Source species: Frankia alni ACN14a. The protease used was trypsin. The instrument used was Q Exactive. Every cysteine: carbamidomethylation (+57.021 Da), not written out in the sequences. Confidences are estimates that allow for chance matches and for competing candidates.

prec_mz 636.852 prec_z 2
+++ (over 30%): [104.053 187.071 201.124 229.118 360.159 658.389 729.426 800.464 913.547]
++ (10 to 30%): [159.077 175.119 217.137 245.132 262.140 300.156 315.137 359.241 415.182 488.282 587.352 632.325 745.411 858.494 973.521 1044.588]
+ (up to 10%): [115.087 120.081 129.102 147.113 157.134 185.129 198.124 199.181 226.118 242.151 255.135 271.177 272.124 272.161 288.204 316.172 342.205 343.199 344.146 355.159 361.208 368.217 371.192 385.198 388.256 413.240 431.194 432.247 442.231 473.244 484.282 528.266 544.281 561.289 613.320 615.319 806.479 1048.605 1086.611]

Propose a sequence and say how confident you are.
1. DLMLAAAVEALR | 99%

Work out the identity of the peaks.
y1 at 175.12, y2 at 288.20, y3 at 359.24, y4 at 488.28, y5 at 587.35, y6 at 658.39, y7 at 729.43, y8 at 800.46, y9 at 913.55, y10 at 1044.59, b2 at 229.12, b3 at 360.16, b4 at 473.24, b5 at 544.28, b6 at 615.32, y2-NH3 at 271.18, a2 at 201.12, internal-LA-CO at 157.13, internal-LA at 185.13, internal-LM-CO at 217.14, internal-AAV at 242.15, internal-LM at 245.13, internal-AAVE at 371.19, internal-VEAL at 413.24, imm(M) at 104.05
Probably mixed in: DALDLIAEAVDK, charge 2, m/z 636.84; its peaks: y1 at 147.11, b2 at 187.07, y2 at 262.14, b3 at 300.16, y3 at 361.21, b4 at 415.18, y4 at 432.25, b5 at 528.27, y5 at 561.29, y6 at 632.33, y7 at 745.41, y8 at 858.49, y9 at 973.52, y10 at 1086.61